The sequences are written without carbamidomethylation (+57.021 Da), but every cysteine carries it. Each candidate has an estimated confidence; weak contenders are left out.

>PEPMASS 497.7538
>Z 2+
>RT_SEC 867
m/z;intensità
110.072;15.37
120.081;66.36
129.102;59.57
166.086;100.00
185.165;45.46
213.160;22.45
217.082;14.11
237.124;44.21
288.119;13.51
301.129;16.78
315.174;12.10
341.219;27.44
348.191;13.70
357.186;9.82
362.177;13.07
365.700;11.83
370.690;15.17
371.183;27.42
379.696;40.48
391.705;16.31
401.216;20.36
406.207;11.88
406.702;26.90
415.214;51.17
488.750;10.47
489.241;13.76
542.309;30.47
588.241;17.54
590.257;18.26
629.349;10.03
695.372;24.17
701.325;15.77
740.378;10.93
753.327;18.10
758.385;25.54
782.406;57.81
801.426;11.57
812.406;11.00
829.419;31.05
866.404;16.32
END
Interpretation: KLYHSEAF - very strong, 99%
Modified residues: none | Elemental formula: C47H67N11O13 | Theoretical neutral mass: 993.4920 Da | Mass error: +1.1 ppm | Share of listed intensity explained: 63% | Cleavage: one end was not made by the enzyme
Assigned peaks: H immonium = 110.072; F immonium = 120.081; y1 = 166.086; int SE = 217.082; y2 = 237.124; int SEA = 288.119; int YH = 301.129; b5(2+) = 315.174; b6-H2O(2+) = 370.690; b6-NH3(2+) = 371.183; b6(2+) = 379.696; b7-H2O(2+) = 406.207; b7-NH3(2+) = 406.702; b7(2+) = 415.214; p-H2O(2+) = 488.750; p-NH3(2+) = 489.241; b4 = 542.309; y5 = 590.257; b6-H2O = 740.378; y6 = 753.327; b6 = 758.385; a7 = 801.426; b7 = 829.419; y7 = 866.404

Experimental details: Biological source: Homo sapiens. Biopsy ground in liquid nitrogen, TCA/acetone precipitation, urea solubilisation, reduction/alkylation, trypsin digestion; EASY-nLC 1200 nanoflow LC, Orbitrap Exploris 480, label-free. Experimental condition: material: colon biopsy tissue; clinical group: severe ulcerative colitis; treatment: none (no infliximab history). The protease used was trypsin. Fragmentation was carried out by HCD, with Orbitrap Exploris 480 as the instrument.